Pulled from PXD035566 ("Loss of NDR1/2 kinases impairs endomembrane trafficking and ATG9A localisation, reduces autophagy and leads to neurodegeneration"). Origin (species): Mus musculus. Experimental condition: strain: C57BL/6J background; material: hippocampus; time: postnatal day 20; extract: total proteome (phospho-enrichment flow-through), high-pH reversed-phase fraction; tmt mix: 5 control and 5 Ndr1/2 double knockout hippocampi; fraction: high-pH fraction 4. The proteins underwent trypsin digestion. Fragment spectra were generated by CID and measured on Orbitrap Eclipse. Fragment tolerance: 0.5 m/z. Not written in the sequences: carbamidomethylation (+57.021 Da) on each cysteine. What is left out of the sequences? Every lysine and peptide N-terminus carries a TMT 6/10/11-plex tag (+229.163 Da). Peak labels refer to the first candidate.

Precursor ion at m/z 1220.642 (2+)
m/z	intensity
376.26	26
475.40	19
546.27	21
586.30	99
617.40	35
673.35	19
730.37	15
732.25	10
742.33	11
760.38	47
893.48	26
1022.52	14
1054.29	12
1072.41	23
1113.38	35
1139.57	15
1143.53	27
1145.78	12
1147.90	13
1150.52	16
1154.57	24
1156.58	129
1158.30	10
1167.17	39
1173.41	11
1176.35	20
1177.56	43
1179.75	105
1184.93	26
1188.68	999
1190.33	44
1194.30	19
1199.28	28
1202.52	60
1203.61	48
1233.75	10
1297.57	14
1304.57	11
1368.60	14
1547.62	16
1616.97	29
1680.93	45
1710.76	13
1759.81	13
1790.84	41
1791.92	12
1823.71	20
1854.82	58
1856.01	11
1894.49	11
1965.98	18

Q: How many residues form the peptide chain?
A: Length: 19 residues.

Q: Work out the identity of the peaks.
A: 376.26 [y1 +K] | 475.40 [y2 +V] | 546.27 [y3 +A] | 617.40 [y4 +A] | 893.48 [y6 +YI] | 1022.52 [y7 +E] | 1680.93 [y13] | 1854.82 [y15 +SS] | 586.30 [b4] | 673.35 [b5 +S] | 760.38 [b6 +S] | 1072.41 [b9 +PSQ] | 1143.53 [b10 +A] | 1710.76 [b14] | 1823.71 [b15 +I] | 1965.98 [b17 +AA] | 742.33 [b6-H2O] | 1856.01 [y15 M+1]

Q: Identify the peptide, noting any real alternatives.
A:
#1 ALGDSSPSQAM(ox)QEYIAAVK | 99%

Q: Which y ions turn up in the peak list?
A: y1, y2, y3, y4, y6, y7, y13 and y15.

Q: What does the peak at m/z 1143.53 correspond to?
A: You are looking at b10 at m/z 1143.53, which corresponds to the first 10 residues (ALGDSSPSQA), charge 1+.

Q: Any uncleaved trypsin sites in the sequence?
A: Count: 0.